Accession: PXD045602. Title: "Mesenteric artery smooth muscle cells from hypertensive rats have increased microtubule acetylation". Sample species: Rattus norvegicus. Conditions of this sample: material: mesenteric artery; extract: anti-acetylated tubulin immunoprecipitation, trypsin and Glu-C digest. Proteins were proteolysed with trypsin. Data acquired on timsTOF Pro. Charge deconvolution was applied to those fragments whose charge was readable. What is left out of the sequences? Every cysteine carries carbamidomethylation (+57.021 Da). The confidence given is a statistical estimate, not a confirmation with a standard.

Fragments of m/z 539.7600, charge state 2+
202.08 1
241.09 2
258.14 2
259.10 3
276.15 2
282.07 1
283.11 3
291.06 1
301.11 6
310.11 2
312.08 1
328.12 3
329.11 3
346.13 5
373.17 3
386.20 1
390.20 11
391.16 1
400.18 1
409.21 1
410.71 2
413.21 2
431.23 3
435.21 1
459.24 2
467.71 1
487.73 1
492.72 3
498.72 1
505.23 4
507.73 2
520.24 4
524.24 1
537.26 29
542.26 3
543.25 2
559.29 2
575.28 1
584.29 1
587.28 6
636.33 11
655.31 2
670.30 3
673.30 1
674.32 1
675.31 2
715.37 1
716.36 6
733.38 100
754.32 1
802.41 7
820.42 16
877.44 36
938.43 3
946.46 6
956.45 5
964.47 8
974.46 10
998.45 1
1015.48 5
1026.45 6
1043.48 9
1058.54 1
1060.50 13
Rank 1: NSGSPVFNEK
Reliability: very high
Modifications: none
Precursor error: -3.4 ppm
Matched intensity: 73%
Backbone bonds with an ion: 8 of 9
Species: Staphylococcus aureus
Observed mass: 1077.505 Da
Cleavage: one end was not made by the enzyme
Residues the ladder does not order: E9-K10
Interpreted peaks: b(2) = 202.08 | b(3)-H2O = 241.09 | y(2)-H2O = 258.14 | b(3) = 259.10 | y(2) = 276.15 | b(4)-H2O = 328.12 | b(4)-NH3 = 329.11 | b(4) = 346.13 | y(3)-NH3 = 373.17 | y(3) = 390.20 | internal FNE = 391.16 | y(7)^2 = 410.71 | internal SPVF = 431.23 | y(4)-NH3 = 520.24 | b(6)-H2O = 524.24 | y(4) = 537.26 | b(6) = 542.26 | internal PVFNE = 587.28 | y(5) = 636.33 | y(6)-H2O = 715.37 | y(6)-NH3 = 716.36 | y(6) = 733.38 | y(7)-H2O = 802.41 | y(7) = 820.42 | y(8) = 877.44 | y(9)-H2O = 946.46 | y(9) = 964.47